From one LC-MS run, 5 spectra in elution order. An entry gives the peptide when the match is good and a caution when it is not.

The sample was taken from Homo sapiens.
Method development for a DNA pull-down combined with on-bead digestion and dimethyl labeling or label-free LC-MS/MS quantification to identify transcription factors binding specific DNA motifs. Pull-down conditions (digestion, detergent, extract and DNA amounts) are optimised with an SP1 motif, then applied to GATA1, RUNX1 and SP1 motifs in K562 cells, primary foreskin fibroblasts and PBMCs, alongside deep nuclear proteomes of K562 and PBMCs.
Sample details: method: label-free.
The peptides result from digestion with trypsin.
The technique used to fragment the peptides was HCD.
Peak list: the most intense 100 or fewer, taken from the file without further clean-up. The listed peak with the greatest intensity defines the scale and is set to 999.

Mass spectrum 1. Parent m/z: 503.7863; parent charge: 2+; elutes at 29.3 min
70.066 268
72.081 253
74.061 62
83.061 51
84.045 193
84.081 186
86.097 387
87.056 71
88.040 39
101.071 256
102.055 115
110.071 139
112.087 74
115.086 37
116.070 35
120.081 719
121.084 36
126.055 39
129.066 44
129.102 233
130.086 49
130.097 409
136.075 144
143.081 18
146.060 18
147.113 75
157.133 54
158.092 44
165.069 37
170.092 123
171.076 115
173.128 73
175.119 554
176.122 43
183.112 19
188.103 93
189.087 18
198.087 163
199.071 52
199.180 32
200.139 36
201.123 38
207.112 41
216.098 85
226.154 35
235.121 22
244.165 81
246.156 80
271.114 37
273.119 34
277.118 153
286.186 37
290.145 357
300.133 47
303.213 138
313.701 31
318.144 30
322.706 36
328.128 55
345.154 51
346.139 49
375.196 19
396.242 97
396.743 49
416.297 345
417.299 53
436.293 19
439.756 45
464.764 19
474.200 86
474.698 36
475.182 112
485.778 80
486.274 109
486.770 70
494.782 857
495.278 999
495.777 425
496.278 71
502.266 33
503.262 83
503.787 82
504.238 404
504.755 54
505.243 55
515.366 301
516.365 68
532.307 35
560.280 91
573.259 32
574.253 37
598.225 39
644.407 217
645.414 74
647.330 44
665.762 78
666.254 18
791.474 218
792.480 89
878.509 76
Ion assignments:
175.119	y1 +R
303.213	y2 +K
416.297	y3 +L
515.366	y4 +V
644.407	y5 +E
322.706	y5++
791.474	y6 +F
396.242	y6++
878.509	y7 +S
439.756	y7++
216.098	b2 +QS
158.092	y1-NH3
286.186	y2-NH3
313.701	y5-H2O++
198.087	b2-H2O
199.071	b2-NH3
345.154	b3-H2O
346.139	b3-NH3
474.200	b4-H2O
475.182	b4-NH3
574.253	b5-NH3
101.071	a1
188.103	a2
494.782	prec-H2O++
495.278	prec-NH3++
503.787	prec++
277.118	int(FE)
72.081	imm(V)
84.045	imm(E-H2O)
84.081	imm(K-NH3)
86.097	imm(L/I)
102.055	imm(E)
112.087	imm(R-NH3)
120.081	imm(F)
121.084	imm(F) 13C
176.122	y1 13C
396.743	y6++ 13C
417.299	y3 13C
495.777	prec-NH3++ 13C
496.278	prec-NH3++ 13C2
516.365	y4 13C
645.414	y5 13C
792.480	y6 13C
Putative peptide: QSFEVLKR
Confidence: 0.99
Error: -2.7 ppm

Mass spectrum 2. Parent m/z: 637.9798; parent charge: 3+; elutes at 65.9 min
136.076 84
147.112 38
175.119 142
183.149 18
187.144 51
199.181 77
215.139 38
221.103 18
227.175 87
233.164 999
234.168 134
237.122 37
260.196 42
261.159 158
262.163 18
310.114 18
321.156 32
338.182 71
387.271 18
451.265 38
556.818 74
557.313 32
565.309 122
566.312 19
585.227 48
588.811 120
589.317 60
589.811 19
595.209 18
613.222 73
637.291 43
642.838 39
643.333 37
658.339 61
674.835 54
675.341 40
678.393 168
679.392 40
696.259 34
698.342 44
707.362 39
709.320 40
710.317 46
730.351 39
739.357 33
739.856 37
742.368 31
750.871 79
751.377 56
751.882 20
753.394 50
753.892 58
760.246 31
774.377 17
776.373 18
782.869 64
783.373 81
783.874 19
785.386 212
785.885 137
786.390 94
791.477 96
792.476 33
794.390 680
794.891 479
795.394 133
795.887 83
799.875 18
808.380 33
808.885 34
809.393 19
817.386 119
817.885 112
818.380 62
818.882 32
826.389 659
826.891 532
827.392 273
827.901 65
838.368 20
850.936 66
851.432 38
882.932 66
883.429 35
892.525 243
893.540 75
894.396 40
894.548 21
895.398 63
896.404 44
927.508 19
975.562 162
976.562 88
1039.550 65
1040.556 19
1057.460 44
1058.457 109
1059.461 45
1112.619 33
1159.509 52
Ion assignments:
175.119	y1 +R
338.182	y2 +Y
451.265	y3 +I
565.309	y4 +N
678.393	y5 +L
791.477	y6 +L
892.525	y7 +T
1039.550	y8 +M[Oxidation]
588.811	y9++ +H
674.835	y11++ +GD
739.357	y12++ +E
782.869	y13++ +S
826.389	y14++ +S
882.932	y15++ +I
261.159	b2 +FI
321.156	y2-NH3
975.562	y8-CH4SO
1112.619	y9-CH4SO
642.838	y11-CH4SO++
707.362	y12-CH4SO++
730.351	y12-H2O++
750.871	y13-CH4SO++
794.390	y14-CH4SO++
817.386	y14-H2O++
850.936	y15-CH4SO++
1057.460	b10-CH4SO
233.164	a2
187.144	int(TL-CO)
199.181	int(LL-CO)
215.139	int(TL)
227.175	int(LL)
310.114	int(GDH)
136.076	imm(Y)
234.168	a2 13C
262.163	b2 13C
566.312	y4 13C
589.317	y9++ 13C
643.333	y11-CH4SO++ 13C
675.341	y11++ 13C
679.392	y5 13C
739.856	y12++ 13C
751.377	y13-CH4SO++ 13C
751.882	y13-CH4SO++ 13C2
783.373	y13++ 13C
783.874	y13++ 13C2
792.476	y6 13C
794.891	y14-CH4SO++ 13C
795.394	y14-CH4SO++ 13C2
817.885	y14-H2O++ 13C
818.380	y14-H2O++ 13C2
818.882	y14-H2O++ 13C3
826.891	y14++ 13C
827.392	y14++ 13C2
827.901	y14++ 13C3
851.432	y15-CH4SO++ 13C
883.429	y15++ 13C
976.562	y8-CH4SO 13C
1040.556	y8 13C
Putative peptide: FISSEGDHM[Oxidation]TLLNIYR
Confidence: 0.99
Error: -1.1 ppm

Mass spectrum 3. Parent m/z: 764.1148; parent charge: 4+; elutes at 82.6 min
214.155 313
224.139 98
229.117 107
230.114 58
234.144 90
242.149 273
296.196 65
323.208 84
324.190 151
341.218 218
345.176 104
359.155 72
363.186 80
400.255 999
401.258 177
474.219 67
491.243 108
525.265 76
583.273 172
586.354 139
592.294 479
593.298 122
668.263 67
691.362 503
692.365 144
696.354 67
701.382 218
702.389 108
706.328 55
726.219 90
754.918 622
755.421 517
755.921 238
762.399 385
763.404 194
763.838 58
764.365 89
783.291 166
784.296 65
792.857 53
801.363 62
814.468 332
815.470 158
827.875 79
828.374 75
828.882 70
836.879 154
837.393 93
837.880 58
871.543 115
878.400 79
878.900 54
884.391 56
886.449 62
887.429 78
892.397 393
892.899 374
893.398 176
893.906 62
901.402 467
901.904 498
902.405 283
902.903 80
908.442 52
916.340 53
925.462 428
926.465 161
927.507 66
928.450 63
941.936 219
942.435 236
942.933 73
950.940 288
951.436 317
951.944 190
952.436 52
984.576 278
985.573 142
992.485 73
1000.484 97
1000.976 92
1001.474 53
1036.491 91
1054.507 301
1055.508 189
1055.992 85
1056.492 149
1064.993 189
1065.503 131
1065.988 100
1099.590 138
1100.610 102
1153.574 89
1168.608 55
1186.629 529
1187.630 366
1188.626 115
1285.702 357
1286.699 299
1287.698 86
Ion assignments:
234.144	y2 +SK
363.186	y3 +E
491.243	y4 +Q
592.294	y5 +T
691.362	y6 +V
762.399	y7 +A
925.462	y8 +Y
1054.507	y9 +E
1153.574	y10 +V
525.265	b9++
801.363	b14++
836.879	b15++ +A
901.402	b16++ +E
950.940	b17++ +V
1000.484	b18++ +V
1064.993	b19++ +E
345.176	y3-H2O
474.219	y4-NH3
908.442	y8-NH3
1036.491	y9-H2O
706.328	b12-H2O++
827.875	b15-H2O++
892.397	b16-H2O++
941.936	b17-H2O++
1055.992	b19-H2O++
1056.492	b19-NH3++
229.117	int(DL)
230.114	int(TQ)
359.155	int(TQE)
593.298	y5 13C
692.365	y6 13C
763.404	y7 13C
828.374	b15-H2O++ 13C
828.882	b15-H2O++ 13C2
892.899	b16-H2O++ 13C
893.398	b16-H2O++ 13C2
893.906	b16-H2O++ 13C3
901.904	b16++ 13C
902.405	b16++ 13C2
902.903	b16++ 13C3
926.465	y8 13C
942.435	b17-H2O++ 13C
942.933	b17-H2O++ 13C2
951.436	b17++ 13C
951.944	b17++ 13C2
1055.508	y9 13C
1065.503	b19++ 13C
Putative peptide: EPGKFDLVYHNEN[Deamidated]GAEVVEYAVTQESK
Confidence: 0.80
Alternative assignments: EPGKFDLVYHN[Deamidated]ENGAEVVEYAVTQESK - 0.15
Localization is not certain.
Probably co-isolated: QLVSDGLLDSVPGVK (2+, m/z 763.92): b2 242.149, b3 341.218, y4 400.255, y6 586.354, y7 701.382, y8 814.468, y10 984.576, y12 1186.629, y13 1285.702

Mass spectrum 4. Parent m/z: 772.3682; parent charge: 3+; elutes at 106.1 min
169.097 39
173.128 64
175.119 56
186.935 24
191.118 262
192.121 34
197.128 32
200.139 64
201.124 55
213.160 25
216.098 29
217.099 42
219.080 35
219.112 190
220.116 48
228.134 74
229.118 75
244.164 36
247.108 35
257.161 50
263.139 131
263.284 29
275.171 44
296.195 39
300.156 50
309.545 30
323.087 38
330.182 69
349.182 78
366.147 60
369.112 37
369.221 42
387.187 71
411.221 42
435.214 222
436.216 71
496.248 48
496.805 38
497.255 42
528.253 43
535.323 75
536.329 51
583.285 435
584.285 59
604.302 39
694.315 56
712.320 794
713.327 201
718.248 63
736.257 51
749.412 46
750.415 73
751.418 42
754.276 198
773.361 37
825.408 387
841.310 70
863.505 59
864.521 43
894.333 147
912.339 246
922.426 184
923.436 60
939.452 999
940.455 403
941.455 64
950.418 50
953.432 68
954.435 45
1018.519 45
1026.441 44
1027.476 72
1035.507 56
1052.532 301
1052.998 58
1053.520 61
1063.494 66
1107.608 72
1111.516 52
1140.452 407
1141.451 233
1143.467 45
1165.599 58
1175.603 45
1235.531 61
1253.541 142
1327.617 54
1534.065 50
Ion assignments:
175.119	y1 +R
349.182	y3 +SS
496.248	y4 +F
583.285	y5 +S
712.320	y6 +E
825.408	y7 +I
939.452	y8 +N
1052.532	y9 +I
1165.599	y10 +L
694.315	y6-H2O
922.426	y8-NH3
1035.507	y9-NH3
173.128	int(IS-CO)
200.139	int(IN-CO)
201.124	int(IS)
219.080	int(SM)
228.134	int(IN)
229.118	int(DI)
300.156	int(AID)
387.187	int(DISA)
584.285	y5 13C
713.327	y6 13C
923.436	y8-NH3 13C
940.455	y8 13C
941.455	y8 13C2
Putative peptide: [Acetyl]-SSMGMDISAIDLINIESFSSR
Confidence: 0.90
Error: +0.3 ppm

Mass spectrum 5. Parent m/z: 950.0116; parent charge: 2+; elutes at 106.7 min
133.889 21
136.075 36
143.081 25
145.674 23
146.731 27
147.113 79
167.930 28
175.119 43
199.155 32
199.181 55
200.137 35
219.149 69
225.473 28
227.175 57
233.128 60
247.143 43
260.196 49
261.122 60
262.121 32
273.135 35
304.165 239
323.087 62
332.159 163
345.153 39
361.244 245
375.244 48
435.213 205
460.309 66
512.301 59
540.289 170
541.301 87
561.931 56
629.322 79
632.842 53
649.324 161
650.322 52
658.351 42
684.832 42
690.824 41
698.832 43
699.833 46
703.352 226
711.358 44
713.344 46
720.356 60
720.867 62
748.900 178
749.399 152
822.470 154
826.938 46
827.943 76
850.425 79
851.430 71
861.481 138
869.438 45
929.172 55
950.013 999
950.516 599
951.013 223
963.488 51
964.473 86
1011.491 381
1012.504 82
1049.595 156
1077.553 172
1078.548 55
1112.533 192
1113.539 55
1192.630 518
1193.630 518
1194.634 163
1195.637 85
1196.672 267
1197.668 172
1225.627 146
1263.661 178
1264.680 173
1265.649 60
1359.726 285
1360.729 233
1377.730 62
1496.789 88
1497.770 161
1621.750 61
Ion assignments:
147.113	y1 +K
260.196	y2 +L
361.244	y3 +T
460.309	y4 +V
822.470	y7 +FNT
1049.595	y9 +NI
1196.672	y10 +F
1359.726	y11 +Y
1496.789	y12 +H
748.900	y12++
826.938	y14++ +GV
247.143	b2 +VF
304.165	b3 +G
540.289	b5 +VH
703.352	b6 +Y
850.425	b7 +F
964.473	b8 +N
1077.553	b9 +I
720.356	b12++ +FNT
711.358	b12-H2O++
219.149	a2
950.013	prec++
136.075	imm(Y)
749.399	y12++ 13C
851.430	b7 13C
950.516	prec++ 13C
951.013	prec++ 13C2
1078.548	b9 13C
1197.668	y10 13C
1360.729	y11 13C
Putative peptide: VFGVHYFNIFNTVTLK
Confidence: 0.99
Error: -0.2 ppm
Probably co-isolated: NLNPHSTM[Oxidation]DSILGALAPYAVLSSSNVR (3+, m/z 948.48): y1 175.119, y6 649.324, y8 861.481, y11 1192.630, y12 1263.661